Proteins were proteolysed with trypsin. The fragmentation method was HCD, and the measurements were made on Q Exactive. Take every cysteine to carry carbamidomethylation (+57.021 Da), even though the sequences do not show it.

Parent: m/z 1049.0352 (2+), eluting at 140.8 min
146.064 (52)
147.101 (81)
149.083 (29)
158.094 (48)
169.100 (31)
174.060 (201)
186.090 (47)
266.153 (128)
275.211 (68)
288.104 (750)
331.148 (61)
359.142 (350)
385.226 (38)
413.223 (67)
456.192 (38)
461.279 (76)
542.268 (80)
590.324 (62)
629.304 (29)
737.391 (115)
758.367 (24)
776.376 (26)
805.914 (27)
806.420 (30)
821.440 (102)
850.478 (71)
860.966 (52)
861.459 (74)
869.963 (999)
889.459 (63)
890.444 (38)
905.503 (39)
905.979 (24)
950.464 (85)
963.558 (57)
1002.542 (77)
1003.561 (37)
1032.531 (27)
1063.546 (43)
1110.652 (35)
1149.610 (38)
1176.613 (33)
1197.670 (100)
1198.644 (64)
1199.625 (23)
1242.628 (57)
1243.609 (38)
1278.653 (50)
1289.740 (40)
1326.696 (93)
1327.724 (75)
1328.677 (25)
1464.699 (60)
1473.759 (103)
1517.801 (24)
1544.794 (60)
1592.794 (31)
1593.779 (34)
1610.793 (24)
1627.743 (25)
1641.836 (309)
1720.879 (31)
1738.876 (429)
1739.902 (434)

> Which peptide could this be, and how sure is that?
{"[Acetyl]-MNAPPAFESFLLFEGEKK": "99%"}

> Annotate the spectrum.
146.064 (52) a1
147.101 (81) ?
149.083 (29) ?
158.094 (48) NA-28 internal
169.100 (31) AP internal
174.060 (201) b1
186.090 (47) NA internal
266.153 (128) APP internal
275.211 (68) y2
288.104 (750) b2
331.148 (61) a3
359.142 (350) b3
385.226 (38) ?
413.223 (67) PPAF internal
456.192 (38) b4
461.279 (76) y4
542.268 (80) PPAFE internal
590.324 (62) y5
629.304 (29) PPAFES internal
737.391 (115) y6
758.367 (24) ?
776.376 (26) ?
805.914 (27) ?
806.420 (30) ?
821.440 (102) y14^2+
850.478 (71) y7
860.966 (52) y15-18^2+
861.459 (74) y15-17^2+
869.963 (999) y15^2+
889.459 (63) ?
890.444 (38) ?
905.503 (39) ?
905.979 (24) ?
950.464 (85) ?
963.558 (57) y8
1002.542 (77) ?
1003.561 (37) ?
1032.531 (27) ?
1063.546 (43) ?
1110.652 (35) y9
1149.610 (38) ?
1176.613 (33) ?
1197.670 (100) y10
1198.644 (64) ?
1199.625 (23) ?
1242.628 (57) ?
1243.609 (38) ?
1278.653 (50) ?
1289.740 (40) ?
1326.696 (93) y11
1327.724 (75) ?
1328.677 (25) ?
1464.699 (60) ?
1473.759 (103) y12
1517.801 (24) ?
1544.794 (60) y13
1592.794 (31) ?
1593.779 (34) ?
1610.793 (24) ?
1627.743 (25) ?
1641.836 (309) y14
1720.879 (31) y15-18
1738.876 (429) ?
1739.902 (434) ?